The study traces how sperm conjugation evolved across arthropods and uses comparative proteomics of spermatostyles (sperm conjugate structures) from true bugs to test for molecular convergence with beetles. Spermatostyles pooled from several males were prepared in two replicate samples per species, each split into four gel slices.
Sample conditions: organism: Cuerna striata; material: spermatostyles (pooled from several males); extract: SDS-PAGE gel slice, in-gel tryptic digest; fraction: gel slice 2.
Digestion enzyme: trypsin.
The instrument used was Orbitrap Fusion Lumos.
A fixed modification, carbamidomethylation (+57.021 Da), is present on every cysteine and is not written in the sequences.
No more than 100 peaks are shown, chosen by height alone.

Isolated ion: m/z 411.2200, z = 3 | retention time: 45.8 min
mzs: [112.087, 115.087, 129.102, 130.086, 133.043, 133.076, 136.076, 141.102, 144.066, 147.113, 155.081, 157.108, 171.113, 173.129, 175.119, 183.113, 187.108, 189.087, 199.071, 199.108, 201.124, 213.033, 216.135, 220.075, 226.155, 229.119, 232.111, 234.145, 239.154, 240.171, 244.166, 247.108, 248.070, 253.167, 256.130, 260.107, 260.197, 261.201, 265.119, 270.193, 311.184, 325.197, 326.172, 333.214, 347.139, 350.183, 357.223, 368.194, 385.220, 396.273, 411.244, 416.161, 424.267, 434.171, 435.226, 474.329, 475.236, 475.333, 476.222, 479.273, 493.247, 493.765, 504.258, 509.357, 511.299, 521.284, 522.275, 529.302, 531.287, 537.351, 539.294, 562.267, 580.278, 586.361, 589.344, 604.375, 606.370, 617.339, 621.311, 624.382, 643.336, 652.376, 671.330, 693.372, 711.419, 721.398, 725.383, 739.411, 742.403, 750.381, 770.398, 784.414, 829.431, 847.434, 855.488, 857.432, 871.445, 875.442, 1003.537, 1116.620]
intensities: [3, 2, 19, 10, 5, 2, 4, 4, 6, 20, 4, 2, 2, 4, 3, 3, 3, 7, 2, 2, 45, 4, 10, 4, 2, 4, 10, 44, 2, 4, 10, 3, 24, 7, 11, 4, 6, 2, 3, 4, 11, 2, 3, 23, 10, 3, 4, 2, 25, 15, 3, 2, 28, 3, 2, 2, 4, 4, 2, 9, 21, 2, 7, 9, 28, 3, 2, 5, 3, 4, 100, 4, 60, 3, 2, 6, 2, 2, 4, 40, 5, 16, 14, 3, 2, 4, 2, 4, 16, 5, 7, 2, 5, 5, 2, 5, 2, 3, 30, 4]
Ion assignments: b5 539.294, y5 580.278, a2 201.124, y2 234.145, a6 624.382, y9 1003.537, internal-IRPG 424.267, a5 511.299, b3 385.220, internal-SC 248.070, y3 333.214, y4 493.247, y1 147.113, y1-H2O 129.102, b6 652.376, internal-RPG 311.184, internal-SCV 347.139, internal-CV-CO 232.111, y2-H2O 216.135, y1-NH3 130.086, y7 750.381, y8-H2O 829.431, imm C(cam) 133.043, y8 847.434, internal-IR 270.193, b7-H2O 721.398, y5-H2O 562.267, internal-PG 155.081, internal-SC-CO 220.075, b7 739.411, internal-CV 260.107, b2 229.119, a3 357.223, y4-H2O 475.236, y10 1116.620, b5-H2O 521.284, internal-SCVS 434.171, internal-VS 187.108, imm R-NH3 112.087, a7 711.419, internal-GI 171.113, b3-NH3 368.194, y4-NH3 476.222
Peptide candidates:
1. DIRPGISCVSK, 0.99
Bonds covered: 10 of 10
Precursor neutral mass: 1230.638 Da
Order not shown by the fragments: none